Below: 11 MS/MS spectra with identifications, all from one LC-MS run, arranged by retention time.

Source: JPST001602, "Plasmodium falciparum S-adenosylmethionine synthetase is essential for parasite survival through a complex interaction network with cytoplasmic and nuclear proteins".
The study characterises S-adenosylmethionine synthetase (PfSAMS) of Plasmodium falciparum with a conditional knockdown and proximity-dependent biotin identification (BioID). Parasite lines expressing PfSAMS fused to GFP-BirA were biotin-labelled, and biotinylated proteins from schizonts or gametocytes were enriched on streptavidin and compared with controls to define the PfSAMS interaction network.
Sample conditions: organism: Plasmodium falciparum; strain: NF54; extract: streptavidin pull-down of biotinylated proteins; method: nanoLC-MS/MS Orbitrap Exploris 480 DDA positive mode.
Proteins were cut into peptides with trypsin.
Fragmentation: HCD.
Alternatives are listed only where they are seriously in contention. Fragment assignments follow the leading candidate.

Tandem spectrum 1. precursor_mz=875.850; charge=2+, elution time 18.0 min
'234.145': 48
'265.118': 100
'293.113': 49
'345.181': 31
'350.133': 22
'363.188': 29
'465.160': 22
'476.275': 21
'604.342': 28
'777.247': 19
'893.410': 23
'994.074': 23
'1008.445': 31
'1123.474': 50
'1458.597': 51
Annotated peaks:
mz,ion
265.118,a2
1458.597,y14
1123.474,y11
293.113,b2
234.145,y2
1008.445,y10
345.181,y3-H2O
363.188,y3
604.342,y6
893.410,y9
465.160,b4
350.133,b3
476.275,y4
Peptide call: YEGDYDDSSDGAIESK (confident, 99%)

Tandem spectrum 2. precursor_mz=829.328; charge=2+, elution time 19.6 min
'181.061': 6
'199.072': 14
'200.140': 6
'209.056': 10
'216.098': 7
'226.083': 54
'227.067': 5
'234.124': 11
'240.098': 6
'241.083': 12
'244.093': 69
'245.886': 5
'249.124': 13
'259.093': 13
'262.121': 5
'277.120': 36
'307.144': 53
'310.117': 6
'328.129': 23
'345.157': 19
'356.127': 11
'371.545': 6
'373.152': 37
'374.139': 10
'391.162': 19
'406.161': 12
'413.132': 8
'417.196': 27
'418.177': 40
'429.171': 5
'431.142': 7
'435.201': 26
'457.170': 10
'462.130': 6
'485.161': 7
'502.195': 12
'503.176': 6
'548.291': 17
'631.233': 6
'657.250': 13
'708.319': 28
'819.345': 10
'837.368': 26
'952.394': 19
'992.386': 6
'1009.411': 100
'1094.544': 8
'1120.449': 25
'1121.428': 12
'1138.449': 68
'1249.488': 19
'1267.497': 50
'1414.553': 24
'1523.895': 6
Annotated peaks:
mz,ion
1009.411,y8
244.093,b2
1138.449,y9
226.083,b2-H2O
307.144,y2
1267.497,y10
418.177,y3-NH3
373.152,b3-H2O
277.120,internal FE
708.319,y5
417.196,y3-H2O
837.368,y6
435.201,y3
1120.449,y9-H2O
1414.553,y11
391.162,b3
952.394,y7
1249.488,y10-H2O
548.291,y4
259.093,internal EE
249.124,internal FE-CO
1121.428,y9-NH3
406.161,internal FEE
241.083,internal EE-H2O
502.195,b4-H2O
234.124,internal NF-CO
374.139,b3-NH3
819.345,y6-H2O
216.098,a2
431.142,internal EEGD
631.233,b5-H2O
992.386,y8-NH3
462.130,internal GDEC(cam)
503.176,b4-NH3
227.067,b2-NH3
262.121,internal NF
Peptide call: ENFEEGDEC(cam)IQC(cam)K (confident, 99%)

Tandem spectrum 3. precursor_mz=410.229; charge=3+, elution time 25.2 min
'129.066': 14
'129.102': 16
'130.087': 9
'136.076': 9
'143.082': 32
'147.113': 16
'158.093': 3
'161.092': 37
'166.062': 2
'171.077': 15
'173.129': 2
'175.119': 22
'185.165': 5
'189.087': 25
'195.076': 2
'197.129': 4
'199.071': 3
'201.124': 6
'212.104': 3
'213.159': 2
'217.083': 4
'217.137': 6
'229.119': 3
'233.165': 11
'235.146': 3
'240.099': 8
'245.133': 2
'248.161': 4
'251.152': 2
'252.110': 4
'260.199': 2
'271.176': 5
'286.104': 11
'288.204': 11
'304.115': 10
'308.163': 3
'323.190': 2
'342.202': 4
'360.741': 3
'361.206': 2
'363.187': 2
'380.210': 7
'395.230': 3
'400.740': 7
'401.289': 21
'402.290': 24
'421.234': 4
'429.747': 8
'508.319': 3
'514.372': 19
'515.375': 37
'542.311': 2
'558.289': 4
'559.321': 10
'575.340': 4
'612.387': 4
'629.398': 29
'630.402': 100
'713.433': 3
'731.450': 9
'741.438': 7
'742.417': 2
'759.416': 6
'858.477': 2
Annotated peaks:
mz,ion
129.102,y1-H2O
147.113,y1
130.087,y1-NH3
240.099,b2-H2O
429.747,y7^2
380.210,y6^2
759.416,y6
421.234,y7-NH3^2
248.161,y2
395.230,y3
508.319,y4
323.190,y5^2
858.477,y7
Peptide call: EQIVNHLFTK (probable, 90%)
Further peaks fit a co-eluting peptide: STDLILR (2+, m/z 409.24): y1 175.119, b2 189.087, y2 288.204, b3 304.115, y3 401.289, y4 514.372, y5 629.398

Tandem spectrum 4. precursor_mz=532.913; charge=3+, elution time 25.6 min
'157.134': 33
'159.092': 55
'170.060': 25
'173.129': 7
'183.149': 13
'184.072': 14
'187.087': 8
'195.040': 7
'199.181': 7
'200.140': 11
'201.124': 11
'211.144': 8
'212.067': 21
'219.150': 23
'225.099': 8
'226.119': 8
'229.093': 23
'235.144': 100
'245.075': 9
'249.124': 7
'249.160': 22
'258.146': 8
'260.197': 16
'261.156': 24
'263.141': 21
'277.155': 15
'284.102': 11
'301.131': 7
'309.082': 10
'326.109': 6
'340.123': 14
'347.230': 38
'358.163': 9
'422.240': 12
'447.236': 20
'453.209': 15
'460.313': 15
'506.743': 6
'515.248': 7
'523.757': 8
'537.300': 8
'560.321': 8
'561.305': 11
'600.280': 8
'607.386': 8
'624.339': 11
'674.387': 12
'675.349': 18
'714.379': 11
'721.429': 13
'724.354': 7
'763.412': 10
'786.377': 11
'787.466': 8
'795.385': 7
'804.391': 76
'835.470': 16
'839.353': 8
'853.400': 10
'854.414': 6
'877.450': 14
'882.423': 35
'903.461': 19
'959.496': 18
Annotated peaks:
mz,ion
260.197,y2
453.209,b4
340.123,b3
624.339,y5
537.300,y4
225.099,b2
600.280,b5
Peptide call: SHDIFEDESYNIK (probable, 90%)
Further peaks fit a co-eluting peptide: YVEDIWNK (2+, m/z 533.77): y2 261.156, b2 263.141, y3 447.236, y4 560.321, y5 675.349, y6 804.391, y7 903.461

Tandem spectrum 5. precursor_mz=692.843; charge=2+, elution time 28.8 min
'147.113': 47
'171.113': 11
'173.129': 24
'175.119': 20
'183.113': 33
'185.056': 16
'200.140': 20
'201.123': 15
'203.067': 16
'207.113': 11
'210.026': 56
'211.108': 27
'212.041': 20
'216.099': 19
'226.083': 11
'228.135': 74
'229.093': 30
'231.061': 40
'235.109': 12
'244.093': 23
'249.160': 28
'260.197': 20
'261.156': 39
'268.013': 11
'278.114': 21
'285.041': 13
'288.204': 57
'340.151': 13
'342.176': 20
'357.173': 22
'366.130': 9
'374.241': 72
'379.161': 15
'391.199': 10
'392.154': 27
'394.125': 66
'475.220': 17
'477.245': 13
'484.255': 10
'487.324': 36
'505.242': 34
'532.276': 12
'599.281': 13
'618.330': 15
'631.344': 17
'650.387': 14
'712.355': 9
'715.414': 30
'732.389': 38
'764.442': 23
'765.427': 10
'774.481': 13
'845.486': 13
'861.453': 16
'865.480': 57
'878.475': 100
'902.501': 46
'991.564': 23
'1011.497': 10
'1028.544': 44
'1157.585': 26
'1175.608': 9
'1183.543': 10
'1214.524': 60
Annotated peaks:
mz,ion
878.475,y7
374.241,y3
394.125,b3
147.113,y1
231.061,b2
261.156,y2
487.324,y4
505.242,internal IYNN
715.414,y6
991.564,y8
342.176,internal NNI
203.067,a2
861.453,y7-NH3
391.199,internal IYN
366.130,a3
Peptide call: DDYIYNNIINK (confident, 99%)
Further peaks fit a co-eluting peptide: LNEYTNYINLK (2+, m/z 692.86): b2 228.135, y2 260.197, y5 650.387, y7 865.480, y8 1028.544, y9 1157.585

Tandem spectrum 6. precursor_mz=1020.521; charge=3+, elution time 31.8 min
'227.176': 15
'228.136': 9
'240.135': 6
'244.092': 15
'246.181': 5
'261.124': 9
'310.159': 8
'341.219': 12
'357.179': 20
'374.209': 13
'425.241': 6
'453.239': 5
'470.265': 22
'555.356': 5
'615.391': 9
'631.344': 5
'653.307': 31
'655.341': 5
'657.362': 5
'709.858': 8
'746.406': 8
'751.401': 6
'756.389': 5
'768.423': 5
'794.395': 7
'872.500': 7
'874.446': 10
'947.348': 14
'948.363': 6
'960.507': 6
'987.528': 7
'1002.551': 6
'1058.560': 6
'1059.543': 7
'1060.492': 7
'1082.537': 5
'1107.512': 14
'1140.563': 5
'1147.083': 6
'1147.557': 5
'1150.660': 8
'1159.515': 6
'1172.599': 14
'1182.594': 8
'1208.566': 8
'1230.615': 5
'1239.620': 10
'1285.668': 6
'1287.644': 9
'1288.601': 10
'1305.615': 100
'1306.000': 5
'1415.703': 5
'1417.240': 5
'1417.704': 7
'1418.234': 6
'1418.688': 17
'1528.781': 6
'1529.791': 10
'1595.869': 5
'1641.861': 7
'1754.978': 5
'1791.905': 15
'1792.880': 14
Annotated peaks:
mz,ion
1305.615,y12
653.307,y12^2
470.265,b4
357.179,internal LNE
1418.688,y13
227.176,b2
1791.905,y16
244.092,internal NE
1107.512,y10
374.209,internal PYI
341.219,b3
1288.601,y12-NH3
1529.791,b14 M+1
261.124,internal PY
228.136,internal LN
1208.566,y11
746.406,y7
709.858,y13^2
1641.861,b15
1528.781,b14
960.507,y17^2
751.401,b7-NH3
453.239,b4-NH3
246.181,y2
768.423,b7
1140.563,b11
Peptide call: ILNELNADGAEKPYIIPTSNC(cam)SANDIVK (probable, 90%)

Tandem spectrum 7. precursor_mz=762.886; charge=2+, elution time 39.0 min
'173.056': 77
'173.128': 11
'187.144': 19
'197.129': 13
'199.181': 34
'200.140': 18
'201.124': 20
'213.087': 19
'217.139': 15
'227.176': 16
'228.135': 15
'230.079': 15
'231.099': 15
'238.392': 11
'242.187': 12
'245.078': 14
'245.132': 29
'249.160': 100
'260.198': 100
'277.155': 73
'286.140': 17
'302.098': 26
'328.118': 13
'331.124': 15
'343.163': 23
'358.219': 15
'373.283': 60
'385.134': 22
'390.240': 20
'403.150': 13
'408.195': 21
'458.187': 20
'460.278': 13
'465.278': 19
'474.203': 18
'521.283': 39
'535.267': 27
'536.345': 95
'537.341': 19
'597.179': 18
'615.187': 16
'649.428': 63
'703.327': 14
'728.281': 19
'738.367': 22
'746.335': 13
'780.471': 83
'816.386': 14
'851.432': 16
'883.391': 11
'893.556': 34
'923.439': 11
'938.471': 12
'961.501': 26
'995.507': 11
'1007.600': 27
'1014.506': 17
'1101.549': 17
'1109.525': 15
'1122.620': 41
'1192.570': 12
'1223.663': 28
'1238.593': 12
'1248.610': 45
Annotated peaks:
mz,ion
249.160,internal IY-CO
260.198,y2
536.345,y4
780.471,y6
173.056,b2
277.155,internal IY
649.428,y5
373.283,y3
1122.620,y9
521.283,internal LMIY
893.556,y7
199.181,internal II-CO
245.132,internal LM
1223.663,y10
1007.600,y8
302.098,b3
343.163,internal DNL
385.134,b4-H2O
408.195,internal MIY
390.240,internal IYI
728.281,b7-NH3
213.087,internal ET-H2O
474.203,internal DNLM
200.140,internal NL-CO
615.187,b6-NH3
227.176,internal II
358.219,internal LMI
230.079,internal DN
331.124,internal TDN
231.099,internal ET
217.139,internal LM-CO
228.135,internal NL
245.078,internal DE
403.150,b4
242.187,y2-H2O
Peptide call: GDETDNLMIYIIK (confident, 99%)

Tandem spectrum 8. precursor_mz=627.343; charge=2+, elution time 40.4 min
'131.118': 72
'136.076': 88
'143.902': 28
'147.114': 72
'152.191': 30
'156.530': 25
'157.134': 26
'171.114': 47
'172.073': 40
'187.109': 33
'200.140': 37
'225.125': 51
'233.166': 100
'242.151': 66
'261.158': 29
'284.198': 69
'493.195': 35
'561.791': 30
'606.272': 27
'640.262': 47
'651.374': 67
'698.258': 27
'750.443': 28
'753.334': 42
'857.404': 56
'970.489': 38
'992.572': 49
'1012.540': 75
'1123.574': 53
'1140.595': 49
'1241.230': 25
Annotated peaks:
mz,ion
136.076,immonium Y
1012.540,y8
147.114,y1
651.374,y5
242.151,b2
1123.574,y9-NH3
225.125,b2-NH3
1140.595,y9
493.195,internal DVYD
750.443,y6
Peptide call: IQFDVYDLIK (confident, 99%)

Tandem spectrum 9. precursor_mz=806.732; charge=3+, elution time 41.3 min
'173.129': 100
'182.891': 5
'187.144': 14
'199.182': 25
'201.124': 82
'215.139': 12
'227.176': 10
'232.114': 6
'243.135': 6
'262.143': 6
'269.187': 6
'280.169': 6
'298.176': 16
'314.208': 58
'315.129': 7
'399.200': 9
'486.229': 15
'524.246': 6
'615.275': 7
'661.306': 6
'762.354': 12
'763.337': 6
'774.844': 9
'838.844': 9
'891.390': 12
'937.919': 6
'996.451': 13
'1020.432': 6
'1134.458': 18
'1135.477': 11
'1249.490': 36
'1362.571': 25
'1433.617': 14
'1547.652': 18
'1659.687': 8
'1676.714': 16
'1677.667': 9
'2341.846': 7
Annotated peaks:
mz,ion
173.129,a2
201.124,b2
314.208,b3
1249.490,y10
1362.571,y11
199.182,internal IL-CO
1547.652,y13
1134.458,y9
1676.714,y14
486.229,y4
187.144,internal IT-CO
1433.617,y12
996.451,y17^2
215.139,internal IT
762.354,y6
891.390,y7
227.176,internal IL
838.844,y14^2
399.200,y3
1659.687,y14-NH3
615.275,y5
315.129,internal ENA
1020.432,y8
243.135,internal IE
262.143,y2
Peptide call: SILITTIENALDNEEFESHDK (confident, 99%)

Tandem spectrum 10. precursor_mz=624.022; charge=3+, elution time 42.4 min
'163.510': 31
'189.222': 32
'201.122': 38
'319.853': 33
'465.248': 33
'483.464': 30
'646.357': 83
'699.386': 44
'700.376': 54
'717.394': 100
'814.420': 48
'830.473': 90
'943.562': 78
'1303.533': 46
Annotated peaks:
mz,ion
717.394,y7
830.473,y8
646.357,y6
943.562,y9
700.376,b6
814.420,b7
699.386,y7-H2O
201.122,a2
Peptide call: IDPLFNNIIIAGINSQK (probable, 90%)

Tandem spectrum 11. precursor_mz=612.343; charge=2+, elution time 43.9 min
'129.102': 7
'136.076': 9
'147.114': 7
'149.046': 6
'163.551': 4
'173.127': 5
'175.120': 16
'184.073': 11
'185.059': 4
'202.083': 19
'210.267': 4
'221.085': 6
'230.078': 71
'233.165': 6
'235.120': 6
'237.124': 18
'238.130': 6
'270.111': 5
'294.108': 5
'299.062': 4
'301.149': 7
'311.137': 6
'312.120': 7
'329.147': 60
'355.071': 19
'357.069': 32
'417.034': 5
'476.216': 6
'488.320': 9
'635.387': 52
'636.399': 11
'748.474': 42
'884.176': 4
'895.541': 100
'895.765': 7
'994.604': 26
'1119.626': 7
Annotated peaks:
mz,ion
895.541,y7
230.078,b2
329.147,b3
635.387,y5
748.474,y6
994.604,y8
202.083,a2
175.120,y1
488.320,y4
301.149,a3
312.120,b3-NH3
476.216,b4
311.137,b3-H2O
Peptide call: NDVFIFSILR (confident, 99%)